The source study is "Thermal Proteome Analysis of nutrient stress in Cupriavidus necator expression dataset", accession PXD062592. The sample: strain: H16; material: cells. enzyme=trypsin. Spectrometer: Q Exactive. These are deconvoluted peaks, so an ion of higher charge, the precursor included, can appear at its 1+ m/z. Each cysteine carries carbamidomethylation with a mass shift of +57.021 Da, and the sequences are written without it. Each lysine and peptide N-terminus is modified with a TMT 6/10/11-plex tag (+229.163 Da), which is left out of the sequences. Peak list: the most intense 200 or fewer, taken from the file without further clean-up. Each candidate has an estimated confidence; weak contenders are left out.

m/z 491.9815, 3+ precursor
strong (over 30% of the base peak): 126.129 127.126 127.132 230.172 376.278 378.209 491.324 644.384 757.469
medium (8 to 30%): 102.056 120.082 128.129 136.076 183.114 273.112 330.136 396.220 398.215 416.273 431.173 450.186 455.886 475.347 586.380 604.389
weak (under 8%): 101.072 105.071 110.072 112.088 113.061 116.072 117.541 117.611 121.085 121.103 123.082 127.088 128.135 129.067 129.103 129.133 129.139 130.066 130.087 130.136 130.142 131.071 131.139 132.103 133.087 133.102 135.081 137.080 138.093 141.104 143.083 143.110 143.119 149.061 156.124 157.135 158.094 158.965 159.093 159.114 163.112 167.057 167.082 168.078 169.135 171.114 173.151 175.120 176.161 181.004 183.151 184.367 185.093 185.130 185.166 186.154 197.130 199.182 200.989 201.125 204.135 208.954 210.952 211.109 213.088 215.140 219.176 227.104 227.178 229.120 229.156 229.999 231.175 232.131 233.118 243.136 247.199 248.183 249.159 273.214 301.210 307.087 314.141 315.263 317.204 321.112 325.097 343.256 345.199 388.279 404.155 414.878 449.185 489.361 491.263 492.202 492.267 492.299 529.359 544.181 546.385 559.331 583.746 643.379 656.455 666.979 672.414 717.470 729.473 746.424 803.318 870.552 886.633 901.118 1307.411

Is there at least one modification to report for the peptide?
No, none.

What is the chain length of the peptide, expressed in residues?
Number of residues: 9.

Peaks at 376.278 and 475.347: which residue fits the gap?
The spacing of 99.069 matches valine (V), whose residue mass is 99.068.

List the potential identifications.
SVLDLLEVK
How sure: 0.99
Not ruled out: none in contention

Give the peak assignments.
644.384 → b4
127.126 → reporter ion
376.278 → y1
126.129 → reporter ion
127.132 → reporter ion
757.469 → b5
230.172 → intact tag
604.389 → y3
475.347 → y2
128.129 → reporter ion
416.273 → b2
586.380 → y3-H2O
102.056 → imm. E
130.136 → reporter ion
128.135 → reporter ion
317.204 → b1
129.133 → reporter ion
129.139 → reporter ion
529.359 → b3
870.552 → b6
215.140 → internal LE-CO
130.142 → reporter ion
243.136 → internal LE
201.125 → internal LD-CO
231.175 → intact tag M+1
729.473 → a5
717.470 → y4
388.279 → a2
131.139 → reporter ion
229.120 → internal LD
199.182 → internal LL-CO
227.178 → internal LL

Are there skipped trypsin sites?
Zero missed sites.